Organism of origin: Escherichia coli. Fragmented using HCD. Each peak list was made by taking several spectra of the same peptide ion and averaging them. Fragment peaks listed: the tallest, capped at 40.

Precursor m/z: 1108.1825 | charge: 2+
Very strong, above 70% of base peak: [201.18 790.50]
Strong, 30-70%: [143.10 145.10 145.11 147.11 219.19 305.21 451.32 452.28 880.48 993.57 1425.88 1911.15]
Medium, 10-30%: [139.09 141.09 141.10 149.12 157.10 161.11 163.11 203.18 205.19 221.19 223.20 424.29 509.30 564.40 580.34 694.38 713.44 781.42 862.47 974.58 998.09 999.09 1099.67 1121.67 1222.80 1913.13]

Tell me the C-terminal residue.
Lysine, symbol K.

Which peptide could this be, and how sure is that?
(+304.21)-FGANSVLK(+304.21)PEIK(+304.21)
Confidence: near certain
Other possibilities: none

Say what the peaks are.
305.21 -> cleaved tag | 424.29 -> a1 | 451.32 -> y1 | 452.28 -> b1 | 509.30 -> b2 | 564.40 -> y2 | 580.34 -> b3 | 694.38 -> b4 | 713.44 -> b8++ | 781.42 -> b5 | 790.50 -> y4 | 862.47 -> b6-H2O | 880.48 -> b6 | 993.57 -> b7 | 1099.67 -> parent-NH3++ | 1222.80 -> y5 | 1425.88 -> b8